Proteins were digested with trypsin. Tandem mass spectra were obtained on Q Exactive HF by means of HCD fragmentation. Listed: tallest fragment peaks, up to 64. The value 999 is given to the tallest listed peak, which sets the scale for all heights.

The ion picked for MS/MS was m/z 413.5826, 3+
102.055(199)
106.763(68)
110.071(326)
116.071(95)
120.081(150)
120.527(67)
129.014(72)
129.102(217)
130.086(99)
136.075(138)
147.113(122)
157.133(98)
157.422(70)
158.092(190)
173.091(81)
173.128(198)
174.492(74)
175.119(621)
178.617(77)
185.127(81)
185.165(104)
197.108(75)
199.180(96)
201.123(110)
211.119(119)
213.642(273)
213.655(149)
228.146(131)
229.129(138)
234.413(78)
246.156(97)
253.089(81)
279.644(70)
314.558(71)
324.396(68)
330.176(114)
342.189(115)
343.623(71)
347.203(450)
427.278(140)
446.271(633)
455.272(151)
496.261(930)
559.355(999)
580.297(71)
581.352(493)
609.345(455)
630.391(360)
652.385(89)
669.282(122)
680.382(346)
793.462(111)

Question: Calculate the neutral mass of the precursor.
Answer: 1237.726 Da [(m/z − 1.00728) × 3].

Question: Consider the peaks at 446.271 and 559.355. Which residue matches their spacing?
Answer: The observed gap, 113.084, agrees with the residue mass of leucine or isoleucine (L/I), 113.084.

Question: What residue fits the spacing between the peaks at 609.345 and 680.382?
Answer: The two peaks differ by 71.037; this matches alanine (A), residue mass 71.037.

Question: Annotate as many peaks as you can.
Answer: 157.133 -> int(IA-CO); 158.092 -> y1-NH3; 173.091 -> int(TA); 173.128 -> int(VT-CO); 175.119 -> y1; 185.127 -> int(IA); 201.123 -> int(VT); 211.119 -> b2-NH3; 228.146 -> b2; 229.129 -> y2-NH3; 246.156 -> y2; 330.176 -> y3-NH3; 347.203 -> y3; 446.271 -> y4; 496.261 -> b5; 559.355 -> y5; 581.352 -> a6; 609.345 -> b6; 630.391 -> y6; 652.385 -> a7; 680.382 -> b7; 793.462 -> b8

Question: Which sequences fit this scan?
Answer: ARPGNIALVTAR [99%]